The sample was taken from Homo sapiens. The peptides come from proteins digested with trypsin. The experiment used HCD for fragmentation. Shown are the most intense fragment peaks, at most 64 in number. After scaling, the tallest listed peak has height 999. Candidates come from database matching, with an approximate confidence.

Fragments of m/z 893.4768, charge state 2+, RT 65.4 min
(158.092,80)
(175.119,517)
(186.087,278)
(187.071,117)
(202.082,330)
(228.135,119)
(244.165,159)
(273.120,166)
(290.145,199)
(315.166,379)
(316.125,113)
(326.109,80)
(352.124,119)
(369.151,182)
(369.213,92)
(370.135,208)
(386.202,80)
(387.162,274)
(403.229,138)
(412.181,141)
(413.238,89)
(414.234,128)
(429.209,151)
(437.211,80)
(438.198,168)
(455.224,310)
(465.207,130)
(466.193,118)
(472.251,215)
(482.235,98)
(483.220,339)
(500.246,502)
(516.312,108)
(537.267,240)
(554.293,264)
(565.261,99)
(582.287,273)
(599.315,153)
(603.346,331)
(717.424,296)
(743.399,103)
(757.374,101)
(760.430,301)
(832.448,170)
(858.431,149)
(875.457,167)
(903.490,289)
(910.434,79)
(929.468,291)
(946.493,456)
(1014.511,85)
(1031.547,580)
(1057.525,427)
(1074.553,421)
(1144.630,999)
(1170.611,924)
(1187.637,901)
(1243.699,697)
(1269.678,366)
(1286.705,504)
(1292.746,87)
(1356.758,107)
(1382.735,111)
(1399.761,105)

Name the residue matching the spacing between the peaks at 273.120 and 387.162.
Measured gap 114.042 versus residue mass 114.043: a match to asparagine (N).

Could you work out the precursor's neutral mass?
Result 1784.939 Da; calc: (m/z − 1.00728) × 2.

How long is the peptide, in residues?
Number of residues: 16.

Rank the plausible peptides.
{"ANSNLVLQADR[Deamidated]SLIDR": "99%"}

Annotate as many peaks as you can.
m/z 1170.611: y10-NH3
m/z 1187.637: y10
m/z 175.119: y1
m/z 1286.705: y11
m/z 500.246: b5
m/z 946.493: y8
m/z 1057.525: y9-NH3
m/z 1074.553: y9
m/z 315.166: SNL internal
m/z 1269.678: y11-NH3
m/z 483.220: b5-NH3
m/z 603.346: y5
m/z 202.082: NS internal
m/z 760.430: y6
m/z 929.468: y8-NH3
m/z 186.087: b2
m/z 387.162: b4
m/z 582.287: b6-NH3
m/z 472.251: a5
m/z 370.135: b4-NH3
m/z 290.145: y2
m/z 369.151: b4-H2O
m/z 875.457: y7
m/z 273.120: b3
m/z 599.315: b6
m/z 429.209: NSNL internal
m/z 858.431: y7-NH3
m/z 403.229: y3
m/z 414.234: SNLV internal
m/z 228.135: NL internal
m/z 187.071: AD internal
m/z 316.125: NSN internal
m/z 516.312: y4
m/z 743.399: y6-NH3
m/z 482.235: b5-H2O
m/z 386.202: y3-NH3
m/z 158.092: a2

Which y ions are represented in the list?
y1, y2, y3, y4, y5, y6, y7, y8, y9, y10 and y11.